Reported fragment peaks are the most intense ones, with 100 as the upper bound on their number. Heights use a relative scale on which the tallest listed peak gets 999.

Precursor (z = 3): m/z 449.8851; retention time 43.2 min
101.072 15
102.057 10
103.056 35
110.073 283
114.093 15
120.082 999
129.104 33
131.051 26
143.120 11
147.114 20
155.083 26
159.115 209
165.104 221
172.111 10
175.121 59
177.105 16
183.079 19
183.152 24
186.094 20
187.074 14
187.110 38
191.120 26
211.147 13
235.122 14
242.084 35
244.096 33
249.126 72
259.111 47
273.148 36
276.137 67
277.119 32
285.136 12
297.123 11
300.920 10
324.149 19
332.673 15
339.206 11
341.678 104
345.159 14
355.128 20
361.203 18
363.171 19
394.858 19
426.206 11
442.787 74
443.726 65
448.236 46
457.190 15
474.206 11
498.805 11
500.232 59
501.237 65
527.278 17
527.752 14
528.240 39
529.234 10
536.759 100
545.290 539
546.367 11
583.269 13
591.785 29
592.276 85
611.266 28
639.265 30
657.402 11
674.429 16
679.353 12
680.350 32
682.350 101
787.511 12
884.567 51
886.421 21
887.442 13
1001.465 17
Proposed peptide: FQADGFHPSWR, probability 0.99
PTMs: none
Formula: C63H82N18O16
Precursor mass error: +13.2 ppm
Matched intensity: 66%
Cleavages seen: 8 of 10
Neutral mass: 1346.633 Da
Stretches of unproven order: F1-Q2, G5-F6
Peak identities:
101.072: imm(Q)
110.073: imm(H)
120.082: imm(F)
175.121: y1
187.074: internal-AD
235.122: internal-HP
244.096: internal-ADG
259.111: b2-NH3
273.148: y4++
276.137: b2
285.136: internal-FH
332.673: y5-H2O++
341.678: y5++
361.203: y2
443.726: y7++
448.236: y3
457.190: internal-DGFH
501.237: y8++
527.278: y4-H2O
527.752: y9-H2O++
528.240: y9-NH3++
536.759: y9++
545.290: y4
591.785: y10-H2O++
592.276: y10-NH3++
682.350: y5
1001.465: y8

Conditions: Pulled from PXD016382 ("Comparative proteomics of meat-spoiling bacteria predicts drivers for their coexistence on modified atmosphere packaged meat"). Sample conditions: material: bacterial cells; medium: meat simulation medium; time: exponential growth phase. The enzyme used for digestion was trypsin. Acquisition details: instrument Q Exactive HF-X, fragmentation HCD.